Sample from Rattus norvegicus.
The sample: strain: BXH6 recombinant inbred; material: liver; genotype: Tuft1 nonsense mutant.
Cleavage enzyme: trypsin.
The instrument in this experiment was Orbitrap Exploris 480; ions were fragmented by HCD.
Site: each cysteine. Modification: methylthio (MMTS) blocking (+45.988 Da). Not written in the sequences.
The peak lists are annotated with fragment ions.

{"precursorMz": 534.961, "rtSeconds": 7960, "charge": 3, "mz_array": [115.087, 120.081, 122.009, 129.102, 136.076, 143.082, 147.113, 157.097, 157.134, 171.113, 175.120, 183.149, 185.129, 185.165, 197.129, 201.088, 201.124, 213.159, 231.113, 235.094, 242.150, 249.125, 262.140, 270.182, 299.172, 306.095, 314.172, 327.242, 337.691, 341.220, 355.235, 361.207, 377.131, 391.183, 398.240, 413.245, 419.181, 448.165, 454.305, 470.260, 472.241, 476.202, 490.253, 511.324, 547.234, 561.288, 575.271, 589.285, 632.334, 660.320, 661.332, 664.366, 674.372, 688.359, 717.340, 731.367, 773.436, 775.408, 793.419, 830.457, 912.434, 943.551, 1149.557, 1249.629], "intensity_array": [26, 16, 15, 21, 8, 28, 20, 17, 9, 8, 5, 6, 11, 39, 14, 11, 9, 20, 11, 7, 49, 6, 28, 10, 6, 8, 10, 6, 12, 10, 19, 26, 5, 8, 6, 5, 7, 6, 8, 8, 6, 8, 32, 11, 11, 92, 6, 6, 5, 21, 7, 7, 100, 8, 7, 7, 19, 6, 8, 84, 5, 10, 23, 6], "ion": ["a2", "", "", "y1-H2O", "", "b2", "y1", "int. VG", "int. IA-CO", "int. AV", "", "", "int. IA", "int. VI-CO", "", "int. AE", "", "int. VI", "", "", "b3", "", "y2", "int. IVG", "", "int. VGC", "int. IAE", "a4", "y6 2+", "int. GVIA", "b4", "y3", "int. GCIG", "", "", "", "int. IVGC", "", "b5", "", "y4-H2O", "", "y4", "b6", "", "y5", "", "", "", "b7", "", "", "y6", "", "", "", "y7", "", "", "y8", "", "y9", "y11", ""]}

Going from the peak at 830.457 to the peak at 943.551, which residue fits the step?
The gap comes to 113.094. The residue that fits is leucine or isoleucine (L/I), residue mass 113.084.

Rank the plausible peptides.
AAVIVGCIGVIAEVDK (secure)

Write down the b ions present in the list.
b2, b3, b4, b5, b6 and b7.

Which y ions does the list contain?
y1, y2, y3, y4, y5, y6, y7, y8, y9 and y11.

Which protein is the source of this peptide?
Urocanate hydratase (Uroc1, D3ZIC2), residues 259 to 274.